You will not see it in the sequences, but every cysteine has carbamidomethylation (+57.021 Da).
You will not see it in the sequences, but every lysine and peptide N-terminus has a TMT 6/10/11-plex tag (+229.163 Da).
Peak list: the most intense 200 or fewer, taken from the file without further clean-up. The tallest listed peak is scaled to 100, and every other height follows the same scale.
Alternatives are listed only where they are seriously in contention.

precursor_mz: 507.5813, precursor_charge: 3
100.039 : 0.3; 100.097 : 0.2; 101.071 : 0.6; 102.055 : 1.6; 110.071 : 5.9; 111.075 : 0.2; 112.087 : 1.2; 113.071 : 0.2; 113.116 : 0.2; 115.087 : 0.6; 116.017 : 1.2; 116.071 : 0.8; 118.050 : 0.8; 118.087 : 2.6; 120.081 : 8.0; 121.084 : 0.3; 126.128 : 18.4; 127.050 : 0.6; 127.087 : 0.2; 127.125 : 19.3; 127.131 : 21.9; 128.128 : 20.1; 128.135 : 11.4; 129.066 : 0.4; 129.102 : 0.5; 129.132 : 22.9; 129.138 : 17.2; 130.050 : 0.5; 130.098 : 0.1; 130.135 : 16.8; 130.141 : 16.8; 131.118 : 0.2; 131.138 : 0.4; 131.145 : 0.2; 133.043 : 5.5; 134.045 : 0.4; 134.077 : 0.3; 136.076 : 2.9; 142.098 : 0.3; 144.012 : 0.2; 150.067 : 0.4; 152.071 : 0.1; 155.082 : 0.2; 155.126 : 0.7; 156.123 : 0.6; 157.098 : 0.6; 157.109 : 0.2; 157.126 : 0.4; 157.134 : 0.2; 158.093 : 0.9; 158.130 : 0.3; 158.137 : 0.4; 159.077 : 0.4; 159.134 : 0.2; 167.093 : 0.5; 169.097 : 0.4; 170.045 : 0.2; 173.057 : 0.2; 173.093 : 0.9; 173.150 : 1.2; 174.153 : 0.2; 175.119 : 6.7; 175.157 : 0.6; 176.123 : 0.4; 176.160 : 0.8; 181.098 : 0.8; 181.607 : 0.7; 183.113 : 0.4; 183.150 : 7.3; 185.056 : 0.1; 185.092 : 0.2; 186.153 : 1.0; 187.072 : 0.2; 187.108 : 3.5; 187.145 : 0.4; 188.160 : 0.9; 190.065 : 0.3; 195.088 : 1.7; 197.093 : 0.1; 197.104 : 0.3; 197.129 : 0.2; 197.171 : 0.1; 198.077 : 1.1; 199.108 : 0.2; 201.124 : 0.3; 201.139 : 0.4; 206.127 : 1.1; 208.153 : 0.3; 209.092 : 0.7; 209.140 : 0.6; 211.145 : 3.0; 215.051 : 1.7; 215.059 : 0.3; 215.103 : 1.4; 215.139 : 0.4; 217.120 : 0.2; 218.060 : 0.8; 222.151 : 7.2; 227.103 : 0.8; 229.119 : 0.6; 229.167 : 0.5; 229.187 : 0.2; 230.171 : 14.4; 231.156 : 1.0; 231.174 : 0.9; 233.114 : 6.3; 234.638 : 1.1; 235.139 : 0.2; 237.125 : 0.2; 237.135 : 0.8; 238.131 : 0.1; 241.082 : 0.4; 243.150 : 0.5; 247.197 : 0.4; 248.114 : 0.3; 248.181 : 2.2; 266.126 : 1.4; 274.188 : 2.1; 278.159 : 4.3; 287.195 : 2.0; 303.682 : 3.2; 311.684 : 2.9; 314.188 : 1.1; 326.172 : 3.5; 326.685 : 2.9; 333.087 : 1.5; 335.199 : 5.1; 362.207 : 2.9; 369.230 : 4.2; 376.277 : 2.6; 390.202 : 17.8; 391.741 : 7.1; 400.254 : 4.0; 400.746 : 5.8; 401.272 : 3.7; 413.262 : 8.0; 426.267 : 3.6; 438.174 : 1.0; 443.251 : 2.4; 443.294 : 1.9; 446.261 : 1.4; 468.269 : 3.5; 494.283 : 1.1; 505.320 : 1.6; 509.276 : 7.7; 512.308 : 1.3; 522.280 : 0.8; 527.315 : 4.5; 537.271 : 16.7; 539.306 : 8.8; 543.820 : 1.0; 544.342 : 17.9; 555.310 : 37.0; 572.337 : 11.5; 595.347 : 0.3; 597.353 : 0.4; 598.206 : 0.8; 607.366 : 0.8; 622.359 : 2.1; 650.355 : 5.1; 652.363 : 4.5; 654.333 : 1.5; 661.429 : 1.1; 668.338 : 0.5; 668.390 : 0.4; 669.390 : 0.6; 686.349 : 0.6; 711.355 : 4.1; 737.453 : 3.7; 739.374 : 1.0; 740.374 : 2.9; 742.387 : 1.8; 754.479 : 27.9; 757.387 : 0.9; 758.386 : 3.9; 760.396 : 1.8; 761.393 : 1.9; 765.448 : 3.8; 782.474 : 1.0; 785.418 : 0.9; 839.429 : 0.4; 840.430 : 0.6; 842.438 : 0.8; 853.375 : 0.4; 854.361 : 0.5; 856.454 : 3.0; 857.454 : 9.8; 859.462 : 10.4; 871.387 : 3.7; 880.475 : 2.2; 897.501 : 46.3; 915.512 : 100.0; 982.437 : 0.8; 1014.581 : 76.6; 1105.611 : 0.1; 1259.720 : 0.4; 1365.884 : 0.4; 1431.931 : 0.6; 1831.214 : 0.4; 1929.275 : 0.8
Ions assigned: 175.119 -> y1 +R, 274.188 -> y2 +V, 206.127 -> y3^2 +H, 468.269 -> y4 +G, 234.638 -> y4^2, 539.306 -> y5 +A, 654.333 -> y6 +D, 711.355 -> y7 +G, 871.387 -> y8 +C, 390.202 -> b1 +C, 537.271 -> b2 +F, 650.355 -> b3 +I, 982.437 -> b6 +CGD, 157.109 -> y1-18, 158.093 -> y1-17, 522.280 -> y5-17, 853.375 -> y8-18, 854.361 -> y8-17, 362.207 -> a1, 509.276 -> a2, 622.359 -> a3, 110.071 -> Imm-H, 112.087 -> Imm-R-17, 120.081 -> Imm-F, 133.043 -> Imm-C(cam), 230.171 -> tag ion, 126.128 -> reporter ion, 127.125 -> reporter ion, 127.131 -> reporter ion, 128.128 -> reporter ion, 128.135 -> reporter ion, 129.132 -> reporter ion, 129.138 -> reporter ion, 130.135 -> reporter ion, 130.141 -> reporter ion, 131.138 -> reporter ion, 131.145 -> reporter ion, 111.075 -> Imm-H 13C, 121.084 -> Imm-F 13C, 134.045 -> Imm-C(cam) 13C, 176.123 -> y1 13C, 231.174 -> tag ion 13C, 235.139 -> y4^2 13C
Sequences that fit:
1. CFICGDAGHVR	99%
Matched intensity: 35% | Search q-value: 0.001 | Source protein: Terminal uridylyltransferase 4 (TUT4, Q5TAX3) | Residues: 1359-1369 | Taxon: Homo sapiens | Order not fixed by the main ion series: none

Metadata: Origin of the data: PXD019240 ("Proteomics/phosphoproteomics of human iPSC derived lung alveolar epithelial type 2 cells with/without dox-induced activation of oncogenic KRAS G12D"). Biological source: Homo sapiens. Conditions of this sample: strain: iPSC line with NKX2-1 GFP and SFTPC tdTomato reporters; material: iPSC-derived alveolar epithelial type 2 cells; genotype: doxycycline-inducible KRAS G12D in AAVS1; extract: whole proteome; tmt mix: doxycycline vs vehicle. Cleaved with trypsin. The spectra were recorded on Q Exactive HF-X. Charge deconvolution was applied to those fragments whose charge was readable.